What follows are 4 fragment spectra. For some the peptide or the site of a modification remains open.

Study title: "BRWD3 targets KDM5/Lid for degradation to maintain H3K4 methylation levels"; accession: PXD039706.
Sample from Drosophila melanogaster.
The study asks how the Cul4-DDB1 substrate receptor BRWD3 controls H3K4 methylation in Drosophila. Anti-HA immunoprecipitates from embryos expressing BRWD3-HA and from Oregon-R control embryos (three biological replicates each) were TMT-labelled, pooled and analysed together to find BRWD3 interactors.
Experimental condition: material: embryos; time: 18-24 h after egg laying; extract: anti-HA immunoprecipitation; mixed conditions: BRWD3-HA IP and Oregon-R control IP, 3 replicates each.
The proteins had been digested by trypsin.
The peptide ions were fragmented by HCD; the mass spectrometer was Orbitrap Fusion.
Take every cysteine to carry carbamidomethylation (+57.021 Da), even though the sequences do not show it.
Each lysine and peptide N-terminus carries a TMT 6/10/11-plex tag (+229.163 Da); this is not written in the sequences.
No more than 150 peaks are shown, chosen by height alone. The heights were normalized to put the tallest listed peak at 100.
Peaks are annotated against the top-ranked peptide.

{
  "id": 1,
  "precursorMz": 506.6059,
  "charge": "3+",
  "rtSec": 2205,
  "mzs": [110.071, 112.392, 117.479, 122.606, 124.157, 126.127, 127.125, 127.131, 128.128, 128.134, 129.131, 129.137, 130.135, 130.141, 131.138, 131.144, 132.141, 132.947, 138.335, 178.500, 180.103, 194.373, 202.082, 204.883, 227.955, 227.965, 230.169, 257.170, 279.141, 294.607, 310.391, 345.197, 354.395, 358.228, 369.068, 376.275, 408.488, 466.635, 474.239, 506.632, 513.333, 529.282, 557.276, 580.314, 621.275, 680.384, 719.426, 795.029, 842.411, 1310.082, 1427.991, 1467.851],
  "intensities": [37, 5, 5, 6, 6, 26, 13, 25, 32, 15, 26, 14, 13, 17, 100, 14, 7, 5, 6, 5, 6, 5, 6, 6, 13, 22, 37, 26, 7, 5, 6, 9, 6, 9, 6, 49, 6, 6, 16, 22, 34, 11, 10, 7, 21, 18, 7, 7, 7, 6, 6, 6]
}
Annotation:
m/z 110.07: imm(H)
m/z 126.13: reporter ion
m/z 127.13: reporter ion
m/z 127.13: reporter ion
m/z 128.13: reporter ion
m/z 128.13: reporter ion
m/z 129.13: reporter ion
m/z 129.14: reporter ion
m/z 130.14: reporter ion
m/z 130.14: reporter ion
m/z 131.14: reporter ion
m/z 131.14: reporter ion
m/z 132.14: reporter ion 13C
m/z 230.17: cleaved tag
m/z 257.17: y2++
m/z 345.20: b1
m/z 376.28: y1
m/z 474.24: b2
m/z 513.33: y2
m/z 557.28: b3-CH4SO
m/z 621.28: b3
m/z 842.41: b6-CH4SO
Candidate: DEM(ox)PTSVHK (moderate)

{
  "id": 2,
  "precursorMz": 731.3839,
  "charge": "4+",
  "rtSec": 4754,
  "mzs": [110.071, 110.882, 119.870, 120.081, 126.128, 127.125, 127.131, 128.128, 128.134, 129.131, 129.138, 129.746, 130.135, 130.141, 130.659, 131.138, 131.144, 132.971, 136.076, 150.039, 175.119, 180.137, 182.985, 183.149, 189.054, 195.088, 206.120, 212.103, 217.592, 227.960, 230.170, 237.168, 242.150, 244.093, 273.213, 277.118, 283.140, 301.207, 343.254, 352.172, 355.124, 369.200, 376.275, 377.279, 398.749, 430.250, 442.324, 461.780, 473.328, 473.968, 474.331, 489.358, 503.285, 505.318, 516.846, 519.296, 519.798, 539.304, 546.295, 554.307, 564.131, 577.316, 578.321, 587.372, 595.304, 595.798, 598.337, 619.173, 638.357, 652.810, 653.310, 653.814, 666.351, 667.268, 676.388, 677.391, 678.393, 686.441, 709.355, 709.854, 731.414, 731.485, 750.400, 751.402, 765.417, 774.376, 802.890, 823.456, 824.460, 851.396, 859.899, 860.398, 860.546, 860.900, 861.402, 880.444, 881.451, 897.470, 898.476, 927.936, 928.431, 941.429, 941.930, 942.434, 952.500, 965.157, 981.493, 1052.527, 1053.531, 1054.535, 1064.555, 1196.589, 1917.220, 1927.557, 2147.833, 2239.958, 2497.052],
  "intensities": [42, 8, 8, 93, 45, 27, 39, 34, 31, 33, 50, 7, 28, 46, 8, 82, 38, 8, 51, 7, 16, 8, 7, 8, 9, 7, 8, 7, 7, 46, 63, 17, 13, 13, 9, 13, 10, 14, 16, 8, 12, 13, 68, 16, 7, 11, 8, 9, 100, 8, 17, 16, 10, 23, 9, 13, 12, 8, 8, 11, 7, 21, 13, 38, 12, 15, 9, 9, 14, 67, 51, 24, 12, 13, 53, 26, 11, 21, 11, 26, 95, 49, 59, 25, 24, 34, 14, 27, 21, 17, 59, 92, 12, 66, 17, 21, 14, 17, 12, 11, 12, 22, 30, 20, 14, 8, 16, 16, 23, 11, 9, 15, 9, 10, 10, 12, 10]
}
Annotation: -
Candidate: unknown

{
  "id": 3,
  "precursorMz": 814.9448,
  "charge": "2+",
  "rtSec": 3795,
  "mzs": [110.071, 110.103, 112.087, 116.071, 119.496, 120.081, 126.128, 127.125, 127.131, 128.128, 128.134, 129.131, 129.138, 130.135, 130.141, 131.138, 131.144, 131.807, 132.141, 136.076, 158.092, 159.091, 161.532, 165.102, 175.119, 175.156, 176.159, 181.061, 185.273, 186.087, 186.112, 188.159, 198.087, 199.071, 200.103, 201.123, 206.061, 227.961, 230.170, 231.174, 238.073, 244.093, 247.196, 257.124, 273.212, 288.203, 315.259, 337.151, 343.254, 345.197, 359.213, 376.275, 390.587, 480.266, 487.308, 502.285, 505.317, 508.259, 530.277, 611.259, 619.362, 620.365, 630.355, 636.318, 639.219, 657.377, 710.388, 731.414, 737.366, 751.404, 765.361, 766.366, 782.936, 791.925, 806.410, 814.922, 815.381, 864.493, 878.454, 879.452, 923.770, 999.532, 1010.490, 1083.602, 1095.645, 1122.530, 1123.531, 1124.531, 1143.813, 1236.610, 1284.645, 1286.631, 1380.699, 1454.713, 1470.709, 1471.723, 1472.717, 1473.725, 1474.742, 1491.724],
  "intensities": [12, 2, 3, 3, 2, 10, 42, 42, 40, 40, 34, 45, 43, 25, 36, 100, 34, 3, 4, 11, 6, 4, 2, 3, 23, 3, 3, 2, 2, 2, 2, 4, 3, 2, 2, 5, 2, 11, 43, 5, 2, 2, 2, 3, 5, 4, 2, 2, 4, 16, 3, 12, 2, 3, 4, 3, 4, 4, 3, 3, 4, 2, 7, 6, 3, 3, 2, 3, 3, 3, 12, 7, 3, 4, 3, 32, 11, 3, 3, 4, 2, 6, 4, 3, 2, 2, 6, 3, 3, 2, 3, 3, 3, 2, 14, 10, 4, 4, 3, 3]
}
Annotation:
m/z 112.09: imm(R-NH3)
m/z 126.13: reporter ion
m/z 127.13: reporter ion
m/z 127.13: reporter ion
m/z 128.13: reporter ion
m/z 128.13: reporter ion
m/z 129.13: reporter ion
m/z 129.14: reporter ion
m/z 130.14: reporter ion
m/z 130.14: reporter ion
m/z 131.14: reporter ion
m/z 131.14: reporter ion
m/z 132.14: reporter ion 13C
m/z 158.09: y1-NH3
m/z 175.12: y1
m/z 230.17: cleaved tag
m/z 231.17: cleaved tag 13C
m/z 288.20: y2
m/z 315.26: a1
m/z 343.25: b1
m/z 630.36: y5
m/z 657.38: b4
m/z 999.53: b7
m/z 1286.63: y11
Candidate: LNAELNDVNEIR (moderate)

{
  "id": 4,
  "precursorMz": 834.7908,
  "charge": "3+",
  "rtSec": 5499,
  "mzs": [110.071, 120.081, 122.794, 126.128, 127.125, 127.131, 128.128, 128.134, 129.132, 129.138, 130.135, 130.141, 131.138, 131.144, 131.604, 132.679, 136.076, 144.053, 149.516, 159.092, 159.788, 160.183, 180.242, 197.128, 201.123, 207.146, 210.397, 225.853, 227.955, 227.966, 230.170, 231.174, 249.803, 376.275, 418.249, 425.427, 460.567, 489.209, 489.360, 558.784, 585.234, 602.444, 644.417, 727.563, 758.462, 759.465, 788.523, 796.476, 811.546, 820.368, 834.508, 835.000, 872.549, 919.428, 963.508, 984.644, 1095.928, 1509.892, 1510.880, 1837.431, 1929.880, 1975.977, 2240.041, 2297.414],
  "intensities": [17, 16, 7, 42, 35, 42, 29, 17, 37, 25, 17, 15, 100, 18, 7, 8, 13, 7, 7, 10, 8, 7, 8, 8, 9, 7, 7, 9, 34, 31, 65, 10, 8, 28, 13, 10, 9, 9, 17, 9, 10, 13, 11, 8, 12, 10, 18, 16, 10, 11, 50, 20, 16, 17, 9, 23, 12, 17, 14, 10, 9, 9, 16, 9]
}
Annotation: -
Candidate: unassigned